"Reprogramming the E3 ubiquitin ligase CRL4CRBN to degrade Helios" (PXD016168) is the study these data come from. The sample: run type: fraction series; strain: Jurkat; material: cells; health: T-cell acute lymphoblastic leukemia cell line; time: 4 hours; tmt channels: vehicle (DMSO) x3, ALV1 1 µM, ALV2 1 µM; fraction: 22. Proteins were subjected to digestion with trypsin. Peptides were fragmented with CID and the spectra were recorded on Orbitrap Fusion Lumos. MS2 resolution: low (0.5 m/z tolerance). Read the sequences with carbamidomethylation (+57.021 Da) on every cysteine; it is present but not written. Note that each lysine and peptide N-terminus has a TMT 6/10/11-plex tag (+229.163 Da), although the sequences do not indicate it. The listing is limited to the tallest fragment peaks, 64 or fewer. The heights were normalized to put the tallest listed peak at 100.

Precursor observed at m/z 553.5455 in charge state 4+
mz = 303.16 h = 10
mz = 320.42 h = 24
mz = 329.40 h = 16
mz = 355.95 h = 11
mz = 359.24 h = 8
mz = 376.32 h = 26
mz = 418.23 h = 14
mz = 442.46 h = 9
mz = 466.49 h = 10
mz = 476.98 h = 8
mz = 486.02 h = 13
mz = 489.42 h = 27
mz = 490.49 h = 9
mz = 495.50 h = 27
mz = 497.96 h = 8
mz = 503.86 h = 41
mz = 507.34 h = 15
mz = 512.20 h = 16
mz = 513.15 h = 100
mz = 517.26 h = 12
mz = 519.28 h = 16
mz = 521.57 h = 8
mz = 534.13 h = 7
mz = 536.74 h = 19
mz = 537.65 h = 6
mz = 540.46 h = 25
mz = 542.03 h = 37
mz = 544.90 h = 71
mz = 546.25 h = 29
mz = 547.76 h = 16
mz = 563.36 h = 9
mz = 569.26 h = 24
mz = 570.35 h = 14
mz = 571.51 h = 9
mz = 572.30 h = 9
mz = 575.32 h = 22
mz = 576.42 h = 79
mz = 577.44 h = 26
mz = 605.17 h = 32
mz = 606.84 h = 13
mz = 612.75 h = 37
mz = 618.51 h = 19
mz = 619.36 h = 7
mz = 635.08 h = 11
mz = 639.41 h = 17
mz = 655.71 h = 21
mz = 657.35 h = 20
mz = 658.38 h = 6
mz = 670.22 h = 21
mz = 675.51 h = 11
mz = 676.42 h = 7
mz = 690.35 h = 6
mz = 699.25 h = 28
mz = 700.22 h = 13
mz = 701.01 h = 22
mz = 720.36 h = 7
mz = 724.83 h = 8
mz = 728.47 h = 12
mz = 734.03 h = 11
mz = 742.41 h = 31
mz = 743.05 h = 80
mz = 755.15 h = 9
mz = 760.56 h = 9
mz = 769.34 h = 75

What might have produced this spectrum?
EPNSASSTHQMHVSLK
Conf.: 99%

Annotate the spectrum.
576.42 y3+, 769.34 b12++, 605.17 y8++, 742.41 y11++, 699.25 y10++, 489.42 y2+, 376.32 y1+, 577.44 y3+ iso1, 655.71 y9++, 657.35 b4+, 728.47 b5+, 675.51 y4+, 635.08 b10++, 490.49 y2+ iso1

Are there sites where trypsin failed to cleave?
The peptide contains none.

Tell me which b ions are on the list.
b4, b5, b10 and b12.